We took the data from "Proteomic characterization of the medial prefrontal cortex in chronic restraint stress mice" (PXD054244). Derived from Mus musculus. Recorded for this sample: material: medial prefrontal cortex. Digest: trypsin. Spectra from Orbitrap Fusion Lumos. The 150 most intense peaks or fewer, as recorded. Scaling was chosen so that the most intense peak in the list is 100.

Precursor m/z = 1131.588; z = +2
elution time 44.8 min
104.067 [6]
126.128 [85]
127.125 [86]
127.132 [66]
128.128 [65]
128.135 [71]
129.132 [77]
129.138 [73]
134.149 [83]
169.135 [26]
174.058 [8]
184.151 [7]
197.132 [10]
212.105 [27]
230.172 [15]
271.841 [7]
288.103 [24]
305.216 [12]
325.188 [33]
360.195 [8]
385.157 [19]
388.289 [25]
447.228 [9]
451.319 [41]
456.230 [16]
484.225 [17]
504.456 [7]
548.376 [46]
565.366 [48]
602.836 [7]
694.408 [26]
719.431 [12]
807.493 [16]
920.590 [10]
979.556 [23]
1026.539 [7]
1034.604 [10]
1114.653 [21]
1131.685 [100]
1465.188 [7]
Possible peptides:
* (ac)-MNPVYSPVQPGAPYGNPK(tmtpro) 0.99
Formula: C97[13C]7H157N23[15N]2O29S
Calculated mass: 2261.1475 Da
Cleavages seen: 9 of 17
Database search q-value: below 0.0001
Protein: Protein FAM168A (Fam168a, Q8BGZ2)
Residues: 1-18
Taxon: Mus musculus
What each peak is: [(127.125, "reporter ion"), (126.128, "reporter ion"), (134.149, "reporter ion"), (129.132, "reporter ion"), (129.138, "reporter ion"), (128.135, "reporter ion"), (127.132, "reporter ion"), (128.128, "reporter ion"), (548.376, "y2"), (451.319, "y1"), (325.188, "PVQ internal"), (288.103, "b2"), (979.556, "y6"), (385.157, "b3"), (484.225, "b4"), (456.230, "a4"), (305.216, "whole tag"), (719.431, "y4"), (447.228, "PVYS internal"), (360.195, "PVY internal"), (174.058, "b1"), (602.836, "y9++")]